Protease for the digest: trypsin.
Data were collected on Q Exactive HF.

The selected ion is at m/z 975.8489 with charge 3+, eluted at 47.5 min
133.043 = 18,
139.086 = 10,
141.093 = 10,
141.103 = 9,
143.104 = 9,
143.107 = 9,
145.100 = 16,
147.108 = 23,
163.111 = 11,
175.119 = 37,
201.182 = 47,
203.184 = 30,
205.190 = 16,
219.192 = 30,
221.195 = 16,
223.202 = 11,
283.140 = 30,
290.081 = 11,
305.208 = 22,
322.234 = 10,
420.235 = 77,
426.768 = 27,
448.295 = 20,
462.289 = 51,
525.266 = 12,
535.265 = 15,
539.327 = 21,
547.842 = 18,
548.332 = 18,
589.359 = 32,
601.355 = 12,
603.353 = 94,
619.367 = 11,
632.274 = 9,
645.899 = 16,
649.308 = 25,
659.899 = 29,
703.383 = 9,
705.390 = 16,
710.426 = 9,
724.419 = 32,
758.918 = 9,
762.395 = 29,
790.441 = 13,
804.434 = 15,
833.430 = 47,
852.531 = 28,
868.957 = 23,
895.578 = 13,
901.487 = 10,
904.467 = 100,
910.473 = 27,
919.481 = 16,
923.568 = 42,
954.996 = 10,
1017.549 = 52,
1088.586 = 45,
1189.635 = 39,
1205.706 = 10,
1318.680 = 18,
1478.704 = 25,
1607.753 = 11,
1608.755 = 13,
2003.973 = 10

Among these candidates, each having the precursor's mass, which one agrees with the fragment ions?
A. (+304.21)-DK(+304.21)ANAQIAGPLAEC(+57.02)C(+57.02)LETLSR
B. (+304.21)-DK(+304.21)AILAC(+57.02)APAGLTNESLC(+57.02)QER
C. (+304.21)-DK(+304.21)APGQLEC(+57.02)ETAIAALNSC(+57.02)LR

(+304.21)-DK(+304.21)APGQLEC(+57.02)ETAIAALNSC(+57.02)LR, candidate C. Number of matched b and y ions: 6 for A, 6 for B and 26 for C.

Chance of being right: 99%
Peak annotations:
mz,ion
904.467,y8
603.353,b6(2+)
420.235,b1
1017.549,y9
462.289,b3(2+)
833.430,y7
1088.586,y10
923.568,b3
1189.635,y11
175.119,y1
724.419,b8(2+)
283.140,PGQ internal
762.395,y6
659.899,b7(2+)
852.531,b2
426.768,b2(2+)
910.473,b11-H2O(2+)
1478.704,y13
649.308,y5
868.957,b10(2+)
539.327,b5(2+)
1318.680,y12
133.043,imm. C(cam)
919.481,b11(2+)
535.265,y4
804.434,b9(2+)
895.578,a3
1608.755,y14+i
525.266,PGQLE internal
1607.753,y14
290.081,EC(+57.02) internal
1205.706,b6
954.996,b12(2+)
632.274,y5-NH3